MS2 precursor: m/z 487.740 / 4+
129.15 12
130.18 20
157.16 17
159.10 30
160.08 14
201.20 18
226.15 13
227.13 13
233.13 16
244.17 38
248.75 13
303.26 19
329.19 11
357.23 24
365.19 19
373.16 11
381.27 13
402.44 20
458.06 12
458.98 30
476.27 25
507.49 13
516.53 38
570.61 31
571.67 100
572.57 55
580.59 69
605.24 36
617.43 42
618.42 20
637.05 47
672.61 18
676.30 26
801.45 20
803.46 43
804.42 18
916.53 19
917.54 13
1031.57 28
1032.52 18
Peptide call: MTDQEAIQDLWQWRK
Certainty: 0.99
PTMs: none | Molecular formula: C86H130N24O26S | Theoretical neutral mass: 1946.9309 Da | Intensity explained: 57% | Cleavages seen: 10 of 14 | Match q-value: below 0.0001 | Species: Mus musculus | Observed mass: 1946.931 Da | Order not fixed by the main ion series: M1-T2, D3-Q4, Q12-W13, R14-K15
Annotated peaks:
- 580.59: y8++
- 637.05: y9++
- 803.46: y5+
- 617.43: y4+
- 516.53: y7++
- 605.24: b5+
- 458.98: y6++ or b8++
- 159.10: W immonium
- 1031.57: y7+
- 676.30: b6+
- 476.27: b4+
- 130.18: y1-NH3+
- 618.42: y4+ isotope
- 402.44: y5++
- 916.53: y6+
- 303.26: y2+
- 804.42: y5+ isotope
- 672.61: y10++
- 233.13: b2+
- 917.54: y6+ isotope
- 129.15: y1-H2O+

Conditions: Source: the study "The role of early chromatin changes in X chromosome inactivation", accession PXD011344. Origin (species): Mus musculus. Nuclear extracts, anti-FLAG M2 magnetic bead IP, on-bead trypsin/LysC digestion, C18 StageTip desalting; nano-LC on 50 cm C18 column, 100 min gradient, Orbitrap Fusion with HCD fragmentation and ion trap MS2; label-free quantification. Experimental condition: strain: TX1072 female embryonic stem cell line or derived clone; material: embryonic stem cell nuclear extract; extract: anti-FLAG immunoprecipitation, on-bead digest. The proteins had been digested by trypsin. Which instrument and fragmentation? Orbitrap Fusion and HCD. The fragment scans are low resolution (about ±0.5 m/z).